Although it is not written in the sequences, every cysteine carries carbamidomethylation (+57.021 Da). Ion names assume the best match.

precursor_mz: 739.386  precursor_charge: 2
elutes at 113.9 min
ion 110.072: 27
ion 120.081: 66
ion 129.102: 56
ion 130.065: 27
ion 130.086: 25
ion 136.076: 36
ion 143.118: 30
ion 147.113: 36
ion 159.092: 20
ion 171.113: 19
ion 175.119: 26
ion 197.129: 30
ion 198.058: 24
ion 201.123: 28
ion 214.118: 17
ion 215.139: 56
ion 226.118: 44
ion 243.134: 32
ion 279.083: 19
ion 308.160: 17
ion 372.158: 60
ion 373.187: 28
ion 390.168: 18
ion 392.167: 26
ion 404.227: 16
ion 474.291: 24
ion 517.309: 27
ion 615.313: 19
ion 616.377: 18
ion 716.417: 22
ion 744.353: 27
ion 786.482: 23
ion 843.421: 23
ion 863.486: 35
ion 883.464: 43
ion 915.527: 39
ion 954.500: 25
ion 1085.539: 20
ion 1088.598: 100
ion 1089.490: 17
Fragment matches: immonium F 120.081; y1-H2O+ 129.102; y1-NH3+ 130.086; y1+ 147.113; a2+ 215.139; internal-PQ 226.118; b2+ 243.134; b3-H2O+ 372.158; internal-PQF 373.187; b3+ 390.168; y4+ 474.291; internal-PQFLE 615.313; y6+ 716.417; internal-PQFLEE 744.353; y7+ 863.486; y9+ 1088.598
Putative IDs:
  EIM[Oxidation]PQFLEEVVK: almost certain
Modifications: oxidation on M3
Molecular formula: C67H108N14O21S
Monoisotopic mass: 1476.7534 Da
Explained intensity: 52%
Backbone bonds with an ion: 6 of 11
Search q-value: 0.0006
Protein: Aldehyde dehydrogenase 9 family, member A1a, tandem duplicate 2 (LOC127350611, A0A8P4JYZ5)
Neutral mass: 1476.757 Da
Order not shown by the fragments: E1-I2, P4-Q5, L7-E8, E9-V11

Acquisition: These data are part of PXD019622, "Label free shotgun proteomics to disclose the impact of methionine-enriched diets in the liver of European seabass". Sample from Dicentrarchus labrax. The sample: material: liver; time: 85 days of feeding. The proteins had been digested by trypsin. MS/MS acquired on Q Exactive.